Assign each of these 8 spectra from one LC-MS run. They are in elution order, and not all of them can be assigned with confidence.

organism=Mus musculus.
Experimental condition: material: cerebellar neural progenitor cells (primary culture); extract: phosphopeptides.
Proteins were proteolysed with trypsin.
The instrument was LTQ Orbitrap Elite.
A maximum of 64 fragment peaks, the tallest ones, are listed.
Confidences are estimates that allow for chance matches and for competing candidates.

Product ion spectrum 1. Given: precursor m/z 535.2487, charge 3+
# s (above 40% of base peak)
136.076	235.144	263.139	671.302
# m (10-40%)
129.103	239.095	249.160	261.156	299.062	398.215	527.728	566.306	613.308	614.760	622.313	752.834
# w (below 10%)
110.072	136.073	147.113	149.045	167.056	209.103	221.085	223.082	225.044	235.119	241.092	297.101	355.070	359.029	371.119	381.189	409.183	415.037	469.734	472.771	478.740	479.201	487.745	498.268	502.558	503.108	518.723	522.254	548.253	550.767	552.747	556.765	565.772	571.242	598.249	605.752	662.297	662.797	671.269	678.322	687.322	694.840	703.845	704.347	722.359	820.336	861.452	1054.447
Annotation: 235.144 [a2]; 671.302 [y12^2]; 136.076 [Imm-Y]; 263.139 [b2]; 614.760 [y11^2]; 752.834 [y13^2]; 622.313 [y12-98^2]; 527.728 [y9^2]; 566.306 [y5]; 261.156 [y2]; 129.103 [y1-18]; 398.215 [y3]; 571.242 [y10^2]; 662.797 [y12-18^2+i]; 704.347 [y13-98^2+i]; 479.201 [y8^2]; 235.119 [internal PH]; 110.072 [Imm-H]; 565.772 [y11-98^2]; 703.845 [y13-98^2]; 820.336 [y7]; 478.740 [y9-98^2]; 662.297 [y12-18^2]; 722.359 [y7-98]; 1054.447 [y9]; 518.723 [y9-18^2]; 605.752 [y11-18^2]; 147.113 [y1]; 381.189 [y3-17]; 209.103 [internal AH]; 409.183 [internal SSPH]; 522.254 [y10-98^2]
Ranked matches:
1. VYISSPHSS(+79.97)PAHNK (confidence 0.75)
2. VYISSPHS(+79.97)SPAHNK (confidence 0.25)
From protein: WD repeat-containing protein 11 (Wdr11, Q8K1X1)
Taxon: Mus musculus
Precursor neutral mass: 1602.724 Da

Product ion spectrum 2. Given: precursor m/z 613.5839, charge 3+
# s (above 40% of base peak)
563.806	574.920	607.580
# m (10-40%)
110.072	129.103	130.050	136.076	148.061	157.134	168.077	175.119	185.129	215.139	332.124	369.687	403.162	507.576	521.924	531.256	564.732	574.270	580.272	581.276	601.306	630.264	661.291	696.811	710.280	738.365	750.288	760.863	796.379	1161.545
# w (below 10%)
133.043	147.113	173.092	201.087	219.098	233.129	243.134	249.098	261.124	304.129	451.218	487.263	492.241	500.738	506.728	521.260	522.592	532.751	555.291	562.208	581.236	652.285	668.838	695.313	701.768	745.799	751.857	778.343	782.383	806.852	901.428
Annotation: 607.580 [prec-18^3]; 630.264 [y9^2]; 581.276 [y9-98^2]; 136.076 [Imm-Y]; 332.124 [b3-17]; 175.119 [y1]; 710.280 [y10^2]; 661.291 [y10-98^2]; 110.072 [Imm-H]; 601.306 [y5-98]; 738.365 [y6-98]; 696.811 [y11-98^2]; 403.162 [b4-17]; 369.687 [y6-98^2]; 168.077 [b2-18]; 1161.545 [y9-98]; 778.343 [y12-98^2]; 233.129 [internal PY-28]; 901.428 [y7-98]; 487.263 [y4-98]; 451.218 [y7-98^2]; 701.768 [y10-17^2]; 562.208 [b5-18]; 532.751 [y8-98^2]; 133.043 [Imm-C(cam)]; 745.799 [y11^2]; 806.852 [y13-98^2]; 261.124 [internal PY]
Ranked matches:
1. QGYAC(+57.02)PYYHNS(+79.97)KDR (confidence 0.99)
Precursor error: +3.0 ppm
Intensity explained: 43%
From protein: RING finger protein unkempt homolog (Unk, Q8BL48)
Taxon: Mus musculus
Precursor neutral mass: 1837.730 Da

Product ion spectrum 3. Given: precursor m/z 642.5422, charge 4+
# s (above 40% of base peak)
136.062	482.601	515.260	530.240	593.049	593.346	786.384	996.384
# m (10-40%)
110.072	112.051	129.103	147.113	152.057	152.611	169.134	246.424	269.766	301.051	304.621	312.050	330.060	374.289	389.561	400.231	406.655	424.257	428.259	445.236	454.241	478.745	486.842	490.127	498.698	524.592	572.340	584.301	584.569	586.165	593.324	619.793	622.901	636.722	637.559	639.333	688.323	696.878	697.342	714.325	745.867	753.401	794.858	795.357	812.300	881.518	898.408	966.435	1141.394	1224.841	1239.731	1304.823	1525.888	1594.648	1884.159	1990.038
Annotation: 996.384 [y9]; 786.384 [b14^2]; 498.698 [y9^2]; 110.072 [Imm-H]; 812.300 [y7]; 129.103 [y1-18]; 639.333 [b12-98^2]; 524.592 [b14^3]; 619.793 [b11^2]; 688.323 [b12^2]; 898.408 [y9-98]; 478.745 [b9-98^2]; 714.325 [y7-98]; 406.655 [y7^2]; 147.113 [y1]
Ranked matches:
1. RHS(+79.97)ASNLHALAHPVPSPGSC(+57.02)S(+79.97)PK (confidence 0.40)
2. RHSAS(+79.97)NLHALAHPVPSPGSC(+57.02)S(+79.97)PK (confidence 0.35)
3. RHS(+79.97)ASNLHALAHPVPSPGS(+79.97)C(+57.02)SPK (confidence 0.05)
4. RHSAS(+79.97)NLHALAHPVPSPGS(+79.97)C(+57.02)SPK (confidence 0.05)
From protein: mRNA decay activator protein ZFP36L2 (Zfp36l2, P23949)
Taxon: Mus musculus
Precursor neutral mass: 2566.140 Da

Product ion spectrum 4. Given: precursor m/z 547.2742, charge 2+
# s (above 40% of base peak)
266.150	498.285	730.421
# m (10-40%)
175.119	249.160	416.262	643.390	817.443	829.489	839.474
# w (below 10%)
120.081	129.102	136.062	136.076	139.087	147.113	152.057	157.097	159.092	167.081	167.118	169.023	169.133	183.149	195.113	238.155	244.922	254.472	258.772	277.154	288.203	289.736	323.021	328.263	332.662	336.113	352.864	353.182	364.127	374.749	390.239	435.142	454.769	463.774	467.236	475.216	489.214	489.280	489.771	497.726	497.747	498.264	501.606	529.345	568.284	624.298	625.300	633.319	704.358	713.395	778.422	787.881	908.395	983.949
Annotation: 730.421 [y6]; 498.285 [prec-98^2]; 266.150 [b3-98]; 829.489 [y7]; 643.390 [y5]; 175.119 [y1]; 416.262 [y3]; 463.774 [y8^2]; 529.345 [y4]; 167.081 [b2-98]; 364.127 [b3]; 353.182 [b4-98]; 713.395 [y6-17]; 288.203 [y2]; 454.769 [y8-18^2]
Ranked matches:
1. S(+79.97)PVSNLQLR (confidence 0.99)
Precursor error: +0.9 ppm
Intensity explained: 58%
From protein: Protein AF-10 (Mllt10, O54826)
Taxon: Mus musculus
Precursor neutral mass: 1092.534 Da

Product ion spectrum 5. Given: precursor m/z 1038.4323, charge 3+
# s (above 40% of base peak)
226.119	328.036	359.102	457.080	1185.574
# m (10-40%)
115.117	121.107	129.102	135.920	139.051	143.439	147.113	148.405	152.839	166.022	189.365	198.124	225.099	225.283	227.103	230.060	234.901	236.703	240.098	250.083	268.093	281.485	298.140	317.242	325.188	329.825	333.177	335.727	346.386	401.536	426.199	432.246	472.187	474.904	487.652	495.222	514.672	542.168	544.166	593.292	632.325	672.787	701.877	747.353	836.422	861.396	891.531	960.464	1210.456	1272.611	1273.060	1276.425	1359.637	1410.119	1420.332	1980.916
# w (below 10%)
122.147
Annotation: 1185.574 [y11]; 457.080 [b3]; 359.102 [b3-98]; 328.036 [b2]; 226.119 [internal PQ]; 861.396 [y8]; 333.177 [y3]; 147.113 [y1]; 472.187 [b4-98]; 593.292 [y11^2]; 1272.611 [y12]; 227.103 [internal PE]; 632.325 [y6]; 230.060 [b2-98]; 426.199 [internal PAEQ]; 747.353 [y7]; 298.140 [internal PAE]; 1359.637 [y13]; 432.246 [y4]; 1210.456 [b10]; 198.124 [internal PQ-28]; 129.102 [y1-18]; 960.464 [y9]; 325.188 [internal PQV]
Ranked matches:
1. S(+79.97)C(+57.02)ELPAEQSQC(+57.02)TGPESSPQVNDAEVGEK (confidence 0.99)
Precursor error: +3.6 ppm
Intensity explained: 58%
From protein: Rab proteins geranylgeranyltransferase component A (Chm, A2AD03)
Taxon: Mus musculus
Precursor neutral mass: 3112.275 Da

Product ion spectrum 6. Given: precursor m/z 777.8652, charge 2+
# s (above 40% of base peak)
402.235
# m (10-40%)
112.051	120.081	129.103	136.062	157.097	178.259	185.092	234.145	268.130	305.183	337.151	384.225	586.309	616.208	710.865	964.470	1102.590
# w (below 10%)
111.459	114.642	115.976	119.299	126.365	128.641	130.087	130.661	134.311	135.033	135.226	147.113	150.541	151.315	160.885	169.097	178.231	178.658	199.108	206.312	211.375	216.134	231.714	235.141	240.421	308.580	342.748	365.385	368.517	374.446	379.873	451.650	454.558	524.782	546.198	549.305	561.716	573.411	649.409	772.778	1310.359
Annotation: 402.235 [y4]; 234.145 [y2]; 157.097 [a2]; 586.309 [y11-98^2]; 185.092 [b2]; 384.225 [y4-18]; 1102.590 [y10]; 305.183 [y3]; 129.103 [y1-18]; 120.081 [Imm-F]; 268.130 [b3-18]; 216.134 [y2-18]; 549.305 [y5]; 130.087 [y1-17]; 169.097 [internal PA]; 147.113 [y1]; 199.108 [internal PT]
Ranked matches:
1. SPTS(+79.97)PTQNLFPASK (confidence 0.95)
Precursor error: +2.0 ppm
Intensity explained: 47%
From protein: Transcription factor SOX-6 (Sox6, P40645)
Taxon: Mus musculus
Precursor neutral mass: 1553.716 Da

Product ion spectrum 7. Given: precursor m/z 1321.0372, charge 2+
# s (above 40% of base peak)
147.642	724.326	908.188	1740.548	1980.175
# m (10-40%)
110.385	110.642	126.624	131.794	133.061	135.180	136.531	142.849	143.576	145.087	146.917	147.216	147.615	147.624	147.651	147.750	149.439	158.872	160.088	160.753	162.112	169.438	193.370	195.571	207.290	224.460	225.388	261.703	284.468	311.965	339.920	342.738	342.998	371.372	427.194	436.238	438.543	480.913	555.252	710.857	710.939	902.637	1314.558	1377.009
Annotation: 724.326 [b8]; 427.194 [b5]; 133.061 [y1]
Ranked matches:
1. NPGASPAEPLC(+57.02)VENDSSSLEDAS(+79.97)TN (confidence 0.40)
2. NPGASPAEPLC(+57.02)VENDSSS(+79.97)LEDASTN (confidence 0.10)
3. another sequence or form (confidence 0.50)
Precursor neutral mass: 2640.060 Da

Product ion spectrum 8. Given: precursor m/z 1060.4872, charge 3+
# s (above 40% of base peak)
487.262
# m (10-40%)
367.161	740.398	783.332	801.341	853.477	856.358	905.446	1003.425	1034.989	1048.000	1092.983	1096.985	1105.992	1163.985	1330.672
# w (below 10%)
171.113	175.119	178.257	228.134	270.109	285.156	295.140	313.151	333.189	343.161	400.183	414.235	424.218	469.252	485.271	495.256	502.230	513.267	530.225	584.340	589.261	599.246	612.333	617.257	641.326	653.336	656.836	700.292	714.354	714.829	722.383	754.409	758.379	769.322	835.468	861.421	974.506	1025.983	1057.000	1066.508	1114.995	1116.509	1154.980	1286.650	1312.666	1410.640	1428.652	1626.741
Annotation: 487.262 [y5]; 1163.985 [y22^2]; 853.477 [b9]; 367.161 [internal PPGD]; 1003.425 [y9]; 856.358 [y8]; 905.446 [y9-98]; 740.398 [b8]; 1330.672 [y14-98]; 835.468 [b9-18]; 1428.652 [y14]; 612.333 [b7]; 617.257 [internal PPGDYS]; 285.156 [internal GVQ]; 175.119 [y1]; 270.109 [internal PGD]; 513.267 [b6]; 758.379 [y8-98]; 495.256 [b6-18]; 400.183 [internal DGVQ]; 530.225 [internal PPGDY]; 171.113 [b2]; 1114.995 [y22-98^2]; 584.340 [a7]; 714.829 [y14^2]; 333.189 [y3]; 1410.640 [y14-18]; 485.271 [a6]; 1116.509 [y10]; 1154.980 [y22-18^2]; 343.161 [internal LGDG]; 769.322 [y7]; 228.134 [internal VQ]; 469.252 [y5-18]; 313.151 [internal PGGT]; 722.383 [b8-18]
Ranked matches:
1. VALGDGVQLPPGDYSTT(+79.97)PGGTLFSTT(+79.97)PGGTR (confidence 0.25)
2. VALGDGVQLPPGDYS(+79.97)TTPGGTLFSTT(+79.97)PGGTR (confidence 0.15)
3. VALGDGVQLPPGDYSTT(+79.97)PGGTLFST(+79.97)TPGGTR (confidence 0.15)
4. VALGDGVQLPPGDYS(+79.97)TTPGGTLFST(+79.97)TPGGTR (confidence 0.10)
5. another sequence or form (confidence 0.35)
Precursor neutral mass: 3178.440 Da